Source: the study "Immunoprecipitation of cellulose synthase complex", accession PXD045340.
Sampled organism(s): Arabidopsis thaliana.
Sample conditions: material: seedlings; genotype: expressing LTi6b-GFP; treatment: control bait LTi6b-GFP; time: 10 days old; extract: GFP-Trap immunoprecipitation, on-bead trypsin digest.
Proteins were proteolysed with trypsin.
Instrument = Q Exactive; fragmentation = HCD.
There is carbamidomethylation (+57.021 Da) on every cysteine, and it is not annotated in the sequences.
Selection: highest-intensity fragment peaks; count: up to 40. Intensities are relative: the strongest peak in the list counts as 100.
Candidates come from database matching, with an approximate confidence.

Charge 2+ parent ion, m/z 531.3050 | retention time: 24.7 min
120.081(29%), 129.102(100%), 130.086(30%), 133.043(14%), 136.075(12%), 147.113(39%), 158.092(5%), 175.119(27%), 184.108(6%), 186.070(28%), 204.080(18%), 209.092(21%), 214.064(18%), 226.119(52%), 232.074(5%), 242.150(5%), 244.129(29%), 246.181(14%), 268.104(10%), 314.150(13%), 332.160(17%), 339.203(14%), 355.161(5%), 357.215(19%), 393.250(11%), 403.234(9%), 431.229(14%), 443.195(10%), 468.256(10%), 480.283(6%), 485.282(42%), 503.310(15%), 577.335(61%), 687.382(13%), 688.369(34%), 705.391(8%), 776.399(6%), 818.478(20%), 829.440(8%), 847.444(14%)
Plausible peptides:
  DKIQPSFVK: 0.99
PTMs: none | Formula: C49H80N12O14 | Mass error: +3.5 ppm | Bond coverage: 7 of 8 | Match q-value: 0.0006 | Observed mass: 1060.595 Da | Stretches of unproven order: D1-K2
Assigned peaks: 147.113 is y(1), 246.181 is y(2), 393.250 is y(3), 480.283 is y(4), 577.335 is y(5), 705.391 is y(6), 818.478 is y(7), 244.129 is b(2), 357.215 is b(3), 129.102 is y(1)-H2O, 130.086 is y(1)-NH3, 687.382 is y(6)-H2O, 688.369 is y(6)-NH3, 226.119 is b(2)-H2O, 339.203 is b(3)-H2O, 242.150 is int IQ, 314.150 is int PSF-H2O, 332.160 is int PSF, 431.229 is int PSFV, 120.081 is immonium F